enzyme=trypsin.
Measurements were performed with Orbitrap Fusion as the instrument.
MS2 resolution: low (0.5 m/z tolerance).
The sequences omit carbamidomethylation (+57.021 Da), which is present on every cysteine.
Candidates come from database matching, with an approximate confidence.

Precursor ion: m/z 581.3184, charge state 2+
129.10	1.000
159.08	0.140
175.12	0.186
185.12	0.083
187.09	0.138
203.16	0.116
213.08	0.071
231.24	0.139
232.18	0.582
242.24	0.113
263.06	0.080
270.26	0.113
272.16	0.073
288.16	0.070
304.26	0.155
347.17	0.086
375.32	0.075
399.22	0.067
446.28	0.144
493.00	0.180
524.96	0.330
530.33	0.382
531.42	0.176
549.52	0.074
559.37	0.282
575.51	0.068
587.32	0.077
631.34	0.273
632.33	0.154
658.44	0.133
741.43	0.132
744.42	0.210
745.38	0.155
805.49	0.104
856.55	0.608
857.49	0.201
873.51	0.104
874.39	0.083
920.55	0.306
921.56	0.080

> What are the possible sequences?
IKDM[+15.9949]VIVDGR, probability 99%

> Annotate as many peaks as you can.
{"175.12": "y1+", "232.18": "y2+", "242.24": "b2+", "347.17": "y3+", "446.28": "y4+", "524.96": "y9++", "559.37": "y5+", "575.51": "a5+", "658.44": "y6+", "805.49": "y7+", "920.55": "y8+", "921.56": "y8+ M+1"}

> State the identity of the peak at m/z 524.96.
The ion y9++ gives the peak at m/z 524.96; it corresponds to the last 9 residues (KDMVIVDGR), charge 2+.

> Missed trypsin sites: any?
1: after K2.

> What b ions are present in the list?
b2.